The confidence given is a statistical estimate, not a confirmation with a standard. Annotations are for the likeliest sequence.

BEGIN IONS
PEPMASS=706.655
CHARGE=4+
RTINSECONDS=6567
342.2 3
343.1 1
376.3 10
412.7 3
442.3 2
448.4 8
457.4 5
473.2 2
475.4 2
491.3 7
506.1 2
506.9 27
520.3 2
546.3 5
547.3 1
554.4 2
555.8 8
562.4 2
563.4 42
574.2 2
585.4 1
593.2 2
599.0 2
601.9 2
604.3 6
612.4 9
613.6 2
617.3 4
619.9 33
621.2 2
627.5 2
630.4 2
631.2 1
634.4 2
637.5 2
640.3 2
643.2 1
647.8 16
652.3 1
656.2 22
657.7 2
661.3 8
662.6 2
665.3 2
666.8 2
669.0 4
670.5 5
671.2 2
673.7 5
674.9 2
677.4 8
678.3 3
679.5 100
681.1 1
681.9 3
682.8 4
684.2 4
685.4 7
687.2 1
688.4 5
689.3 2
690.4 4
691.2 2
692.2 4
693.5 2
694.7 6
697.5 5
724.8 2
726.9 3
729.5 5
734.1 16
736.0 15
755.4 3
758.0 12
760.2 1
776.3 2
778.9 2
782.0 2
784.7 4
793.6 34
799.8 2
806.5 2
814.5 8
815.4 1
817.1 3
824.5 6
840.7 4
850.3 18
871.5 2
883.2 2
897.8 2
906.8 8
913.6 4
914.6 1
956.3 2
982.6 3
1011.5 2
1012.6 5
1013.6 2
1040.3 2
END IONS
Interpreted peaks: y1 376.3 | y2 546.3 | y3 617.3 | y11(2+) 679.5 | y12(2+) 736.0 | y13(2+) 793.6 | y14(2+) 850.3 | y15(2+) 906.8 | b4 627.5 | b6 755.4 | b8 913.6 | b9 1012.6 | b9(2+) 506.9 | b10(2+) 563.4 | b11(2+) 619.9 | b12(2+) 677.4 | b13(2+) 734.1 | b7-H2O 824.5 | y2 M+1 547.3 | b8 M+1 914.6 | b9 M+1 1013.6
Candidates:
1) [TMT6plex]-LVGQGASAVLLDLPNSGGEAQAK[Acetyl]K[TMT6plex] (prob. 99%)
Modifications: a TMT 6/10/11-plex tag on the N-terminus, acetylation on K23 and a TMT 6/10/11-plex tag on K24
Elemental formula: C118[13C]8H213N31[15N]2O39
Theoretical neutral mass: 2822.5908 Da
Intensity explained: 55%
Bond coverage: 11 of 23
Species: Homo sapiens
Measured neutral mass: 2822.591 Da

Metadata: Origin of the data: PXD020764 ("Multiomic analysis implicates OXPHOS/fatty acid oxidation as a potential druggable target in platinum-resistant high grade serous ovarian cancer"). This one is from Homo sapiens. The protein sample was treated with trypsin for digestion. Measured on Orbitrap Fusion (CID). Low-resolution MS/MS; allow 0.5 m/z on fragment masses.